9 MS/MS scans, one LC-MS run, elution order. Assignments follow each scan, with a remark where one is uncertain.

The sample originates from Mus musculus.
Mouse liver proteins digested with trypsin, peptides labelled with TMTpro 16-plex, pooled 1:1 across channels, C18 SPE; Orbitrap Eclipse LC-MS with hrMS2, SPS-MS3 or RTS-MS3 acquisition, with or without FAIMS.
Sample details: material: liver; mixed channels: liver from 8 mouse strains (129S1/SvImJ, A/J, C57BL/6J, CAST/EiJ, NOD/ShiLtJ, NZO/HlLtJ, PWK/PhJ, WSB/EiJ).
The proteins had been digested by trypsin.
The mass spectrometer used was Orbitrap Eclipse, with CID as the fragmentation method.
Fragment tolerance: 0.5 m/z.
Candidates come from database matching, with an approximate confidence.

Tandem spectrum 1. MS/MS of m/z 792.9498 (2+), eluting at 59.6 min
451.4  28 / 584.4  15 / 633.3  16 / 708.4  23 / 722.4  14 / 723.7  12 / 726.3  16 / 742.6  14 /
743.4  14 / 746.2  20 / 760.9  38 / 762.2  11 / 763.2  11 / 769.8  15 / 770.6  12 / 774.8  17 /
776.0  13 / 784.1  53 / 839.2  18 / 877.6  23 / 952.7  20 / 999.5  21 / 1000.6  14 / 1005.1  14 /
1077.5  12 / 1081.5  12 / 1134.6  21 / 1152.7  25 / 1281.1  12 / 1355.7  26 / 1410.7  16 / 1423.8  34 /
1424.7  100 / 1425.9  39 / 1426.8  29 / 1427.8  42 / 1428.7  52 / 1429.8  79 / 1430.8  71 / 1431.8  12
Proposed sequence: [TMTpro]-GAAELMQQ[Deamidated]K[TMTpro]
Probability: 0.90
Also possible: [TMTpro]-GAAELMQ[Deamidated]QK[TMTpro] [0.10]
The site of the modification is ambiguous.
Theoretical neutral mass: 1583.8838 Da | Share of listed intensity explained: 23% | Bond coverage: 6 of 8 | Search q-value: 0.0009
Marked peaks under the best match:
451.4  28 <y1> / 584.4  15 <?> / 633.3  16 <b4> / 708.4  23 <y3> / 722.4  14 <?> / 723.7  12 <?> / 726.3  16 <?> / 742.6  14 <?> /
743.4  14 <?> / 746.2  20 <b5> / 760.9  38 <?> / 762.2  11 <?> / 763.2  11 <?> / 769.8  15 <?> / 770.6  12 <?> / 774.8  17 <?> /
776.0  13 <?> / 784.1  53 <precursor-H2O 2+> / 839.2  18 <?> / 877.6  23 <b6> / 952.7  20 <y5> / 999.5  21 <?> / 1000.6  14 <?> / 1005.1  14 <?> /
1077.5  12 <?> / 1081.5  12 <y6> / 1134.6  21 <b8> / 1152.7  25 <y7> / 1281.1  12 <?> / 1355.7  26 <?> / 1410.7  16 <?> / 1423.8  34 <?> /
1424.7  100 <?> / 1425.9  39 <?> / 1426.8  29 <?> / 1427.8  42 <?> / 1428.7  52 <?> / 1429.8  79 <?> / 1430.8  71 <?> / 1431.8  12 <?>

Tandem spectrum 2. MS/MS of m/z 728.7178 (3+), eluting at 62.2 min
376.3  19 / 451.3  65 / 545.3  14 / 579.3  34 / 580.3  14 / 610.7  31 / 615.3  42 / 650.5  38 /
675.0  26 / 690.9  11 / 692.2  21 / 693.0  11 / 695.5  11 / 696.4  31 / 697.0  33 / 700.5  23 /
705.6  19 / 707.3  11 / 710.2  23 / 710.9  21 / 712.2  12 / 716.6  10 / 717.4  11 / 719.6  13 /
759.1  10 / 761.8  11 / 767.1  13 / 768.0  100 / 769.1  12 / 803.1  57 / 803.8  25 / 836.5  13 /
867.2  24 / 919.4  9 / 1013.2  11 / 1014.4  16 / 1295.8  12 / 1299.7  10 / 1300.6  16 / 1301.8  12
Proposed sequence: [TMTpro]-QVGQEN[Deamidated]QMQWAQK[TMTpro]
Probability: 0.55
Also possible: [TMTpro]-QVGQENQ[Deamidated]MQWAQK[TMTpro] [0.30]; something unlisted [0.15]
The site of the modification is ambiguous.
Marked peaks under the best match:
376.3  19 <?> / 451.3  65 <y1> / 545.3  14 <b7 2+> / 579.3  34 <y2> / 580.3  14 <y2 13C> / 610.7  31 <b8 2+> / 615.3  42 <?> / 650.5  38 <y3> /
675.0  26 <b9 2+> / 690.9  11 <?> / 692.2  21 <?> / 693.0  11 <?> / 695.5  11 <?> / 696.4  31 <?> / 697.0  33 <?> / 700.5  23 <b4-NH3> /
705.6  19 <?> / 707.3  11 <?> / 710.2  23 <?> / 710.9  21 <?> / 712.2  12 <?> / 716.6  10 <?> / 717.4  11 <b4> / 719.6  13 <?> /
759.1  10 <b10-H2O 2+> / 761.8  11 <?> / 767.1  13 <?> / 768.0  100 <b10 2+> / 769.1  12 <?> / 803.1  57 <b11 2+> / 803.8  25 <?> / 836.5  13 <y4> /
867.2  24 <?> / 919.4  9 <?> / 1013.2  11 <?> / 1014.4  16 <?> / 1295.8  12 <?> / 1299.7  10 <?> / 1300.6  16 <?> / 1301.8  12 <?>

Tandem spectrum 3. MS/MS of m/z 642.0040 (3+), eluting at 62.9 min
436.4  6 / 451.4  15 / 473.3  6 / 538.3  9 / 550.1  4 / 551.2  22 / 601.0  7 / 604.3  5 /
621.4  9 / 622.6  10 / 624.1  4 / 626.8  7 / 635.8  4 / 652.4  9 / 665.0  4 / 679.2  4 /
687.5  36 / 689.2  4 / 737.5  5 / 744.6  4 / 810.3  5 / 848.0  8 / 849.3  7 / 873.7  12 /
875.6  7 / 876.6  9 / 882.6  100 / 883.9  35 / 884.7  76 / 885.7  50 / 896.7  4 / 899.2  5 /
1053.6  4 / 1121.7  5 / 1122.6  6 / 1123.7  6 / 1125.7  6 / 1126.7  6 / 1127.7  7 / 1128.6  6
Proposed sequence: [TMTpro]-MDSTANEVEAVK[TMTpro], carrying a sodium ion in place of a proton (+21.982 Da) at an undetermined site
Probability: 0.90
Marked peaks:
436.4  6 <b1> / 451.4  15 <y1> / 473.3  6 <?> / 538.3  9 <b7 2+> / 550.1  4 <?> / 551.2  22 <b2> / 601.0  7 <?> / 604.3  5 <?> /
621.4  9 <y3> / 622.6  10 <?> / 624.1  4 <?> / 626.8  7 <?> / 635.8  4 <?> / 652.4  9 <b9 2+> / 665.0  4 <?> / 679.2  4 <?> /
687.5  36 <y10 2+> / 689.2  4 <?> / 737.5  5 <b11 2+> / 744.6  4 <?> / 810.3  5 <b5> / 848.0  8 <?> / 849.3  7 <?> / 873.7  12 <?> /
875.6  7 <?> / 876.6  9 <?> / 882.6  100 <?> / 883.9  35 <?> / 884.7  76 <?> / 885.7  50 <?> / 896.7  4 <?> / 899.2  5 <?> /
1053.6  4 <?> / 1121.7  5 <?> / 1122.6  6 <?> / 1123.7  6 <?> / 1125.7  6 <?> / 1126.7  6 <?> / 1127.7  7 <?> / 1128.6  6 <?>

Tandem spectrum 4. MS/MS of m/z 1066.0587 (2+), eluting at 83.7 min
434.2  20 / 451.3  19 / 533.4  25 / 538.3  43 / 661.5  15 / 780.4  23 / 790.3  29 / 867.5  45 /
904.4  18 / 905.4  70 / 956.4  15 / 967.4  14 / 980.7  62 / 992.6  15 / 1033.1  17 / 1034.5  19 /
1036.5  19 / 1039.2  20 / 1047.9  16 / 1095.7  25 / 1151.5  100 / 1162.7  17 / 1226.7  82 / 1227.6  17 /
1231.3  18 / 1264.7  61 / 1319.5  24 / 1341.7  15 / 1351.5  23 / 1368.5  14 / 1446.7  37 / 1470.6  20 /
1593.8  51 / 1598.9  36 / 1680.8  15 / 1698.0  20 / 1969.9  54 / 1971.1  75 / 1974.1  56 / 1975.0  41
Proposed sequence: [TMTpro]-EVQEDMN[Deamidated]LSLESK[TMTpro]
Probability: 0.99
Theoretical neutral mass: 2130.1011 Da | Share of listed intensity explained: 67% | Bond coverage: 11 of 12 | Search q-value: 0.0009
Marked peaks:
434.2  20 <b1> / 451.3  19 <y1> / 533.4  25 <b2> / 538.3  43 <y2> / 661.5  15 <b3> / 780.4  23 <y4> / 790.3  29 <b4> / 867.5  45 <y5> /
904.4  18 <?> / 905.4  70 <b5> / 956.4  15 <?> / 967.4  14 <?> / 980.7  62 <y6> / 992.6  15 <?> / 1033.1  17 <?> / 1034.5  19 <?> /
1036.5  19 <b6> / 1039.2  20 <?> / 1047.9  16 <?> / 1095.7  25 <y7> / 1151.5  100 <b7> / 1162.7  17 <?> / 1226.7  82 <y8> / 1227.6  17 <y8 13C> /
1231.3  18 <?> / 1264.7  61 <b8> / 1319.5  24 <?> / 1341.7  15 <y9> / 1351.5  23 <b9> / 1368.5  14 <?> / 1446.7  37 <b10-H2O> / 1470.6  20 <y10> /
1593.8  51 <b11> / 1598.9  36 <y11> / 1680.8  15 <b12> / 1698.0  20 <y12> / 1969.9  54 <?> / 1971.1  75 <?> / 1974.1  56 <?> / 1975.0  41 <?>

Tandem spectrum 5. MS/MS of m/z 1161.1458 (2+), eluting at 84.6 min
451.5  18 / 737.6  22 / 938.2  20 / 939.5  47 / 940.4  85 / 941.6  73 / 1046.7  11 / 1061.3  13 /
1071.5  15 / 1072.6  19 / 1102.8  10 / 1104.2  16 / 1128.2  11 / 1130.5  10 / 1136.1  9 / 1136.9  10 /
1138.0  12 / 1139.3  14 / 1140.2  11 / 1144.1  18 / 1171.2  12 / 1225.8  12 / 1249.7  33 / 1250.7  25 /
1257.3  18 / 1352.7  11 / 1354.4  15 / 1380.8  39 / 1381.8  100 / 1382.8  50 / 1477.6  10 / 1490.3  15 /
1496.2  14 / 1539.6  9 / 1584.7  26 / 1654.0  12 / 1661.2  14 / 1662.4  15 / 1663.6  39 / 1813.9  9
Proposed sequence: [TMTpro]-K[TMTpro]SDYFMPFSTGK[TMTpro] selected as M+1
Probability: 0.99
Theoretical neutral mass: 2319.2755 Da | Share of listed intensity explained: 50% | Bond coverage: 7 of 11 | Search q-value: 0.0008
Marked peaks:
451.5  18 <y1> / 737.6  22 <b1> / 938.2  20 <?> / 939.5  47 <b3> / 940.4  85 <y6> / 941.6  73 <?> / 1046.7  11 <?> / 1061.3  13 <?> /
1071.5  15 <y7> / 1072.6  19 <?> / 1102.8  10 <b4> / 1104.2  16 <?> / 1128.2  11 <?> / 1130.5  10 <?> / 1136.1  9 <?> / 1136.9  10 <?> /
1138.0  12 <?> / 1139.3  14 <?> / 1140.2  11 <?> / 1144.1  18 <?> / 1171.2  12 <?> / 1225.8  12 <?> / 1249.7  33 <b5> / 1250.7  25 <b5 13C> /
1257.3  18 <?> / 1352.7  11 <a6> / 1354.4  15 <?> / 1380.8  39 <b6> / 1381.8  100 <y9> / 1382.8  50 <y9 13C> / 1477.6  10 <b7> / 1490.3  15 <?> /
1496.2  14 <?> / 1539.6  9 <?> / 1584.7  26 <?> / 1654.0  12 <?> / 1661.2  14 <?> / 1662.4  15 <?> / 1663.6  39 <?> / 1813.9  9 <?>

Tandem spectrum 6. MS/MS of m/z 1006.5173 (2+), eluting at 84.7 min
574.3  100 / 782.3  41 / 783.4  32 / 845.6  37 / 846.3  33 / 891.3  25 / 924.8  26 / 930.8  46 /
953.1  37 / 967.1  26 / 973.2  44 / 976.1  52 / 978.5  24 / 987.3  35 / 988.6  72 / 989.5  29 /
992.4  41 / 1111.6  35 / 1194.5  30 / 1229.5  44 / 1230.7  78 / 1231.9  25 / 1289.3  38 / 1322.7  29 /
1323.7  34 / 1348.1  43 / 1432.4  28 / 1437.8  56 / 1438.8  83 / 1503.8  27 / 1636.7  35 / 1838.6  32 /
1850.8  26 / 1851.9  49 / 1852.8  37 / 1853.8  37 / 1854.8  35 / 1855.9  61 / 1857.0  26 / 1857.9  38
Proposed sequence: [TMTpro]-GFGTDEQ[Deamidated]AIVDVVSNR
Probability: 0.60
Also possible: something unlisted [0.40]
Marked peaks:
574.3  100 <y5> / 782.3  41 <b5> / 783.4  32 <?> / 845.6  37 <?> / 846.3  33 <?> / 891.3  25 <?> / 924.8  26 <?> / 930.8  46 <?> /
953.1  37 <?> / 967.1  26 <?> / 973.2  44 <?> / 976.1  52 <?> / 978.5  24 <?> / 987.3  35 <?> / 988.6  72 <?> / 989.5  29 <?> /
992.4  41 <?> / 1111.6  35 <b8> / 1194.5  30 <?> / 1229.5  44 <?> / 1230.7  78 <y11> / 1231.9  25 <?> / 1289.3  38 <?> / 1322.7  29 <?> /
1323.7  34 <b10> / 1348.1  43 <?> / 1432.4  28 <?> / 1437.8  56 <?> / 1438.8  83 <b11> / 1503.8  27 <y14> / 1636.7  35 <b13> / 1838.6  32 <?> /
1850.8  26 <?> / 1851.9  49 <?> / 1852.8  37 <?> / 1853.8  37 <?> / 1854.8  35 <?> / 1855.9  61 <?> / 1857.0  26 <?> / 1857.9  38 <?>

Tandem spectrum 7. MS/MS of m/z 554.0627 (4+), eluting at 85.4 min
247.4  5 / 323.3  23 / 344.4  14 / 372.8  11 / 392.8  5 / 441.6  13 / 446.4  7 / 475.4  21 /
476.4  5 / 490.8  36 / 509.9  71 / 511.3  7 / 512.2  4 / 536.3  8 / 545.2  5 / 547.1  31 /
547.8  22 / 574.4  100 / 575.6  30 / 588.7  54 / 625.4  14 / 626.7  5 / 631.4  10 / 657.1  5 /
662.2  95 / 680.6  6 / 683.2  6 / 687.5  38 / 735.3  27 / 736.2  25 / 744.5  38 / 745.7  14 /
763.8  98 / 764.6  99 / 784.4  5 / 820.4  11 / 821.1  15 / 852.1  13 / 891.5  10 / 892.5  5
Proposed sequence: [TMTpro]-LGVLGFFST[Formyl]GDQHAK[TMTpro]
Probability: 0.45
Also possible: [TMTpro]-LGVLGFFS[Formyl]TGDQHAK[TMTpro] [0.35]; something unlisted [0.20]
The site of the modification is ambiguous.
Marked peaks under the best match:
247.4  5 <?> / 323.3  23 <?> / 344.4  14 <b4 2+> / 372.8  11 <b5 2+> / 392.8  5 <y8 3+> / 441.6  13 <?> / 446.4  7 <?> / 475.4  21 <b2> /
476.4  5 <b2 13C> / 490.8  36 <y10 3+> / 509.9  71 <y11 3+> / 511.3  7 <?> / 512.2  4 <?> / 536.3  8 <?> / 545.2  5 <y7 2+> / 547.1  31 <?> /
547.8  22 <?> / 574.4  100 <b3> / 575.6  30 <b3 13C> / 588.7  54 <y8 2+> / 625.4  14 <?> / 626.7  5 <?> / 631.4  10 <?> / 657.1  5 <?> /
662.2  95 <y9 2+> / 680.6  6 <?> / 683.2  6 <?> / 687.5  38 <b4> / 735.3  27 <y10 2+> / 736.2  25 <?> / 744.5  38 <b5> / 745.7  14 <?> /
763.8  98 <y11 2+> / 764.6  99 <?> / 784.4  5 <?> / 820.4  11 <y12 2+> / 821.1  15 <?> / 852.1  13 <?> / 891.5  10 <b6> / 892.5  5 <b6 13C>

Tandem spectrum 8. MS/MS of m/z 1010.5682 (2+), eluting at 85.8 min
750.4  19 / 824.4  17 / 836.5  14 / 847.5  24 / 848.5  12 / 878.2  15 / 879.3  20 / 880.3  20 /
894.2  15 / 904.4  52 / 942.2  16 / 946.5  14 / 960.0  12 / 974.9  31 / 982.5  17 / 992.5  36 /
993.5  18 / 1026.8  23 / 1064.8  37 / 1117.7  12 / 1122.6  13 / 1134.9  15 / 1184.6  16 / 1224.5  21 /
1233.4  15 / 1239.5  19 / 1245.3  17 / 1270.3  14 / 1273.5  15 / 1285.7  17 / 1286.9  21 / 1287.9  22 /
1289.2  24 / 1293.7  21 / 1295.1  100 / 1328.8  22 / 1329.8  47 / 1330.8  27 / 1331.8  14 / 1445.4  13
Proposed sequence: [TMTpro]-EARASLQNLLSASQAR selected as M+1
Probability: 0.60
Also possible: something unlisted [0.40]
Marked peaks:
750.4  19 <?> / 824.4  17 <?> / 836.5  14 <?> / 847.5  24 <?> / 848.5  12 <?> / 878.2  15 <?> / 879.3  20 <?> / 880.3  20 <?> /
894.2  15 <?> / 904.4  52 <?> / 942.2  16 <?> / 946.5  14 <?> / 960.0  12 <?> / 974.9  31 <?> / 982.5  17 <?> / 992.5  36 <?> /
993.5  18 <?> / 1026.8  23 <?> / 1064.8  37 <?> / 1117.7  12 <?> / 1122.6  13 <?> / 1134.9  15 <?> / 1184.6  16 <?> / 1224.5  21 <?> /
1233.4  15 <?> / 1239.5  19 <?> / 1245.3  17 <?> / 1270.3  14 <?> / 1273.5  15 <?> / 1285.7  17 <?> / 1286.9  21 <?> / 1287.9  22 <b9 or y12> /
1289.2  24 <?> / 1293.7  21 <?> / 1295.1  100 <?> / 1328.8  22 <?> / 1329.8  47 <?> / 1330.8  27 <?> / 1331.8  14 <?> / 1445.4  13 <?>

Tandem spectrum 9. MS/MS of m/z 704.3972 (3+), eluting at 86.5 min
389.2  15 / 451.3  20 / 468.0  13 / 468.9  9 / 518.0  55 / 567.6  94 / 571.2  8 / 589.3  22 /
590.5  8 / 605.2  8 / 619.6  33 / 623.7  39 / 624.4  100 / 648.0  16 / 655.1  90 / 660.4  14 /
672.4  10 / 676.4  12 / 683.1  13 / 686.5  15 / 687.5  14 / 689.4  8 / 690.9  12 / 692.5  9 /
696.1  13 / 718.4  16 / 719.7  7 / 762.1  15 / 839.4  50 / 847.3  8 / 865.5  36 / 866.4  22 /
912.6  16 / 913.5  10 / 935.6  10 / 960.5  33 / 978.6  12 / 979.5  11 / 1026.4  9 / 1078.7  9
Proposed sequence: [TMTpro]-TVMDLAVVLFET[Formyl]ATLR
Probability: 0.30
Also possible: [TMTpro]-TVMDLAVVLFETAT[Formyl]LR [0.10]; something unlisted [0.60]
The site of the modification is ambiguous.
Marked peaks under the best match:
389.2  15 <y3> / 451.3  20 <?> / 468.0  13 <?> / 468.9  9 <?> / 518.0  55 <b7 2+> / 567.6  94 <b8 2+> / 571.2  8 <?> / 589.3  22 <y5> /
590.5  8 <y5 13C> / 605.2  8 <?> / 619.6  33 <?> / 623.7  39 <?> / 624.4  100 <?> / 648.0  16 <?> / 655.1  90 <?> / 660.4  14 <?> /
672.4  10 <?> / 676.4  12 <?> / 683.1  13 <?> / 686.5  15 <?> / 687.5  14 <?> / 689.4  8 <?> / 690.9  12 <?> / 692.5  9 <?> /
696.1  13 <?> / 718.4  16 <y6> / 719.7  7 <?> / 762.1  15 <b11 2+> / 839.4  50 <?> / 847.3  8 <?> / 865.5  36 <y7> / 866.4  22 <y7 13C> /
912.6  16 <b14 2+> / 913.5  10 <?> / 935.6  10 <b6> / 960.5  33 <?> / 978.6  12 <y8> / 979.5  11 <?> / 1026.4  9 <?> / 1078.7  9 <?>